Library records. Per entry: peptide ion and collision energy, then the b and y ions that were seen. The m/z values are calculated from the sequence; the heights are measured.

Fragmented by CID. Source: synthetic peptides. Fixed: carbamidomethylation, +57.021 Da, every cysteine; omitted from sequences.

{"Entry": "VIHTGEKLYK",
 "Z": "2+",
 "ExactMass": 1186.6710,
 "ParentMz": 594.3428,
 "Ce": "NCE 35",
 "productMz": [213.160, 310.176, 350.219, 423.260, 451.266, 488.267, 508.288, 521.290, 544.809, 551.355, 637.330, 680.398, 737.419, 765.425, 838.467, 878.509, 975.526, 1041.573],
 "intensity": [20, 50, 160, 40, 60, 1000, 30, 80, 90, 70, 60, 20, 180, 40, 330, 60, 160, 130],
 "ion": ["b2", "y2", "b3", "y3", "b4", "y8(2+)", "b5", "b9(2+)", "y9(2+)", "y4", "b6", "y5", "y6", "b7", "y7", "b8", "y8", "b9"]}

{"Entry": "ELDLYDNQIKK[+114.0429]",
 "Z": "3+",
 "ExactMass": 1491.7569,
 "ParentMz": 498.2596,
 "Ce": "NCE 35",
 "productMz": [372.722, 389.251, 430.235, 511.767, 568.309, 616.812, 625.822],
 "intensity": [40, 20, 550, 1000, 160, 50, 230],
 "ion": ["y5(2+)", "y2", "y6(2+)", "y7(2+)", "y8(2+)", "b10(2+)", "y9(2+)"]}

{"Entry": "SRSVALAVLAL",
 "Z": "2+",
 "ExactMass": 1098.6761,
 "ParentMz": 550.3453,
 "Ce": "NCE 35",
 "productMz": [203.139, 316.223, 392.737, 415.292, 449.279, 484.798, 486.329, 501.278, 614.362, 685.399, 784.468, 856.550, 897.552, 968.589],
 "intensity": [70, 80, 50, 50, 310, 1000, 40, 10, 50, 60, 210, 20, 130, 30],
 "ion": ["y2", "y3", "b8(2+)", "y4", "b9(2+)", "b10(2+)", "y5", "b5", "b6", "b7", "b8", "y9", "b9", "b10"]}

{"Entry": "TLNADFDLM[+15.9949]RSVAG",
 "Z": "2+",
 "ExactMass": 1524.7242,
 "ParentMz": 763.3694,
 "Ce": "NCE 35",
 "productMz": [329.182, 400.219, 489.278, 515.246, 597.285, 636.313, 640.801, 656.304, 662.314, 690.335, 712.846, 725.853, 749.397, 777.341, 864.424, 890.425, 1011.493, 1037.461, 1126.520, 1193.562, 1197.557, 1280.594, 1311.600, 1379.662],
 "intensity": [37, 37, 93, 56, 222, 93, 370, 111, 37, 889, 56, 1000, 37, 37, 111, 37, 111, 37, 111, 56, 56, 74, 56, 37],
 "ion": ["b3", "b4", "y5", "b5", "b10(2+)", "y6", "b11(2+)", "y12(2+)", "b6", "b12(2+)", "y13(2+)", "b13(2+)", "y7", "b7", "y8", "b8", "y9", "b9", "y10", "b10", "y11", "b11", "y12", "b12"]}

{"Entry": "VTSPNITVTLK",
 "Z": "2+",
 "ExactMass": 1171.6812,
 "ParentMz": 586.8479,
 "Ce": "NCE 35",
 "productMz": [201.123, 281.184, 288.155, 361.245, 443.274, 460.313, 486.790, 537.314, 561.361, 612.335, 674.445, 788.488, 812.451, 885.540, 972.572, 1026.583, 1073.620],
 "intensity": [152, 43, 22, 65, 239, 43, 1000, 565, 130, 43, 65, 43, 43, 522, 913, 22, 65],
 "ion": ["b2", "y5(2+)", "b3", "y3", "y8(2+)", "y4", "y9(2+)", "y10(2+)", "y5", "b6", "y6", "y7", "b8", "y8", "y9", "b10", "y10"]}

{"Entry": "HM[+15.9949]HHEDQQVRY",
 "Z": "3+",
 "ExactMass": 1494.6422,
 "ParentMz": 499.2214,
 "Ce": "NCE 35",
 "productMz": [280.113, 285.102, 338.182, 344.635, 402.148, 422.160, 437.251, 466.177, 469.222, 530.207, 537.752, 559.219, 565.309, 606.281, 679.799, 693.368, 808.395, 937.437],
 "intensity": [231, 154, 308, 615, 1000, 154, 231, 615, 154, 231, 923, 231, 308, 539, 769, 692, 461, 154],
 "ion": ["b4(2+)", "b2", "y2", "b5(2+)", "b6(2+)", "b3", "y3", "b7(2+)", "y7(2+)", "b8(2+)", "y8(2+)", "b4", "y4", "y9(2+)", "y10(2+)", "y5", "y6", "y7"]}

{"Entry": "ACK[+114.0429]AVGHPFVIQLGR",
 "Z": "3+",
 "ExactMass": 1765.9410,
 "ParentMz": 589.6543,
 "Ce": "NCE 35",
 "productMz": [173.116, 175.119, 232.075, 293.687, 343.221, 345.224, 416.756, 419.703, 465.282, 468.229, 473.283, 474.213, 533.811, 541.764, 545.250, 562.322, 586.367, 611.856, 644.318, 647.375, 685.436, 701.340, 711.869, 768.411, 796.922, 832.504, 838.399, 848.459, 929.557, 935.452, 1066.616],
 "intensity": [20, 20, 120, 20, 10, 90, 160, 170, 860, 70, 170, 270, 150, 150, 290, 740, 30, 360, 170, 1000, 290, 50, 70, 790, 60, 150, 460, 20, 440, 20, 20],
 "ion": ["y3(2+)", "y1", "b2", "y5(2+)", "y6(2+)", "y3", "y7(2+)", "b7(2+)", "y8(2+)", "b8(2+)", "y4", "b3", "y9(2+)", "b9(2+)", "b4", "y10(2+)", "y5", "y11(2+)", "b5", "y12(2+)", "y6", "b6", "b12(2+)", "b13(2+)", "b14(2+)", "y7", "b7", "y14(2+)", "y8", "b8", "y9"]}

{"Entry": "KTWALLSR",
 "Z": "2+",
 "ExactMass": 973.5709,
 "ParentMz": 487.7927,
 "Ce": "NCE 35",
 "productMz": [175.119, 230.150, 244.663, 262.151, 373.221, 375.235, 416.229, 423.745, 559.356, 600.350, 713.434, 745.436, 800.466, 846.483],
 "intensity": [30, 70, 20, 50, 30, 110, 20, 60, 210, 50, 30, 740, 30, 1000],
 "ion": ["y1", "b2", "y4(2+)", "y2", "y6(2+)", "y3", "b3", "y7(2+)", "y5", "b5", "b6", "y6", "b7", "y7"]}

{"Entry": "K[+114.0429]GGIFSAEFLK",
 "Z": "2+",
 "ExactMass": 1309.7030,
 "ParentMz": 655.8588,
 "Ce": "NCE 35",
 "productMz": [260.197, 300.167, 347.692, 357.188, 407.265, 452.730, 470.272, 526.264, 536.308, 582.806, 607.345, 617.341, 694.377, 704.373, 775.410, 841.445, 904.452, 954.529, 1011.551, 1051.521, 1068.572, 1164.605],
 "intensity": [70, 140, 10, 90, 230, 100, 410, 20, 120, 30, 150, 220, 420, 70, 70, 1000, 160, 160, 450, 140, 240, 180],
 "ion": ["y2", "b2", "y6(2+)", "b3", "y3", "b8(2+)", "b4", "b9(2+)", "y4", "b10(2+)", "y5", "b5", "y6", "b6", "b7", "y7", "b8", "y8", "y9", "b9", "y10", "b10"]}

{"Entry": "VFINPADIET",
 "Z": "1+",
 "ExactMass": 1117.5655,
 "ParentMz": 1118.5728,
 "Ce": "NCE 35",
 "productMz": [474.271, 571.324, 642.361, 645.309, 757.388, 870.472, 999.515],
 "intensity": [50, 20, 30, 1000, 130, 510, 490],
 "ion": ["b4", "b5", "b6", "y6", "b7", "b8", "b9"]}

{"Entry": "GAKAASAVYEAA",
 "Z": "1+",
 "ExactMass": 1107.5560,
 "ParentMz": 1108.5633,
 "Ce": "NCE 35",
 "productMz": [399.235, 486.267, 557.304, 656.373, 781.373, 819.436, 948.479, 980.505, 1019.516],
 "intensity": [30, 30, 80, 260, 10, 290, 600, 50, 1000],
 "ion": ["b5", "b6", "b7", "b8", "y8", "b9", "b10", "y10", "b11"]}

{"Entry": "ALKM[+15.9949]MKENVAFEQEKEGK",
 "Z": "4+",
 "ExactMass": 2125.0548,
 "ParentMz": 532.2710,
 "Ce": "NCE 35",
 "productMz": [157.115, 185.128, 204.134, 231.140, 240.470, 313.223, 333.177, 360.201, 388.868, 424.722, 460.259, 461.272, 470.237, 481.744, 497.746, 512.595, 512.923, 556.275, 566.796, 582.798, 590.314, 591.299, 598.636, 605.287, 640.331, 641.650, 647.985, 660.657, 685.680, 704.341, 718.373, 719.394, 768.881, 833.909, 847.416, 848.437, 897.450, 907.427, 994.484, 1065.521],
 "intensity": [88, 59, 323, 29, 59, 29, 88, 88, 29, 206, 88, 206, 353, 323, 235, 294, 59, 118, 206, 177, 265, 323, 29, 265, 529, 1000, 500, 88, 177, 412, 206, 177, 118, 265, 177, 88, 118, 88, 118, 29],
 "ion": ["b3(2+)", "b2", "y2", "y4(2+)", "b6(3+)", "b3", "y3", "b6(2+)", "y10(3+)", "b7(2+)", "b4", "y4", "b12(3+)", "b8(2+)", "y8(2+)", "y13(3+)", "b13(3+)", "y14(3+)", "b10(2+)", "y10(2+)", "y5", "b5", "b15(3+)", "y15(3+)", "b11(2+)", "b16(3+)", "y16(3+)", "b17(3+)", "y17(3+)", "y12(2+)", "y6", "b6", "b13(2+)", "y14(2+)", "y7", "b7", "b15(2+)", "y15(2+)", "y8", "y9"]}

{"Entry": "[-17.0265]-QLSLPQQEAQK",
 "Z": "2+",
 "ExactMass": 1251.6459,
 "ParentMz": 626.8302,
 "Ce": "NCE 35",
 "productMz": [275.171, 312.155, 346.208, 414.714, 425.239, 471.256, 475.251, 514.772, 522.292, 571.314, 603.310, 650.351, 731.368, 778.409, 828.421, 907.452, 978.489, 1106.548],
 "intensity": [60, 40, 20, 390, 190, 140, 110, 120, 40, 10, 620, 20, 20, 60, 1000, 30, 160, 50],
 "ion": ["y2", "b3", "y3", "y7(2+)", "b4", "y8(2+)", "y4", "y9(2+)", "b5", "y10(2+)", "y5", "b6", "y6", "b7", "y7", "b8", "b9", "b10"]}